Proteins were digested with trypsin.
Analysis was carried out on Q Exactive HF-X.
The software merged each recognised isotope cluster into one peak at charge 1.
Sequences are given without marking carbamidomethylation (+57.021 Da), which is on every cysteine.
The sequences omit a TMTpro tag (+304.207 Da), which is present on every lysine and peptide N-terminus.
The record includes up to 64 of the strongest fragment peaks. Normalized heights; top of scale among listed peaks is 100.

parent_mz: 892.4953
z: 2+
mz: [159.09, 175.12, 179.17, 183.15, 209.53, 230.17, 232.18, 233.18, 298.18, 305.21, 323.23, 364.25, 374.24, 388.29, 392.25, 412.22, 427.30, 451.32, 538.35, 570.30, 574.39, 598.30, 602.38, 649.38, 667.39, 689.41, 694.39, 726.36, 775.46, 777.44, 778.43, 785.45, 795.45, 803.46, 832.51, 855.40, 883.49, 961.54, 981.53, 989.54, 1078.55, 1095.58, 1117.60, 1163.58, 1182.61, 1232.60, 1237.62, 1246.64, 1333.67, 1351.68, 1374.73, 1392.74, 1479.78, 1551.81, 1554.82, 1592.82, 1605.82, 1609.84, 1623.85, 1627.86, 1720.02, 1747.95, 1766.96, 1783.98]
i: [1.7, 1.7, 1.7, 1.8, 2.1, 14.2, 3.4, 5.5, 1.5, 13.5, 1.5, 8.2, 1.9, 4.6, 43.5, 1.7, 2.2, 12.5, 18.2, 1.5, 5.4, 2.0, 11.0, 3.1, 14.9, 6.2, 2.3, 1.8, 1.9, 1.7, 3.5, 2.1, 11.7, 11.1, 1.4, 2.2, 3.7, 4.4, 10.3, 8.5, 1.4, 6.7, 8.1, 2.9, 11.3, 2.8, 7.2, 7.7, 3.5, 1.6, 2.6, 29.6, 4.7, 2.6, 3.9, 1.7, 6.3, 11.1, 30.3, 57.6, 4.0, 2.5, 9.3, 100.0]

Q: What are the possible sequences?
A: SPLSNWQESK [0.99]

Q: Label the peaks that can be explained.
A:
y1+: 451.32
y2+: 538.35
y3+: 667.39
y4+: 795.45
y5+: 981.53
y6+: 1095.58
y7+: 1182.61
y9+: 1392.74
b1+: 392.25
b3+: 602.38
b4+: 689.41
b5+: 803.46
b6+: 989.54
b7+: 1117.60
b8+: 1246.64
b9+: 1333.67
y3-H2O+: 649.38
y4-H2O+: 777.44
y4-NH3+: 778.43
y6-NH3+: 1078.55
y9-H2O+: 1374.73
b5-H2O+: 785.45
a1+: 364.25
a3+: 574.39
a5+: 775.46
a6+: 961.54
p-H2O++: 883.49
p+: 1783.98
PLS internal: 298.18
PLSN internal: 412.22
PLSNW internal: 598.30
PLSNWQ internal: 726.36
imm. W: 159.09
whole tag: 305.21

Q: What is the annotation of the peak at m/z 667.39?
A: Assignment for m/z 667.39: y3+, i.e. the last 3 residues (ESK), charge 1+.

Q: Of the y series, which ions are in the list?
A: y1, y2, y3, y4, y5, y6, y7 and y9.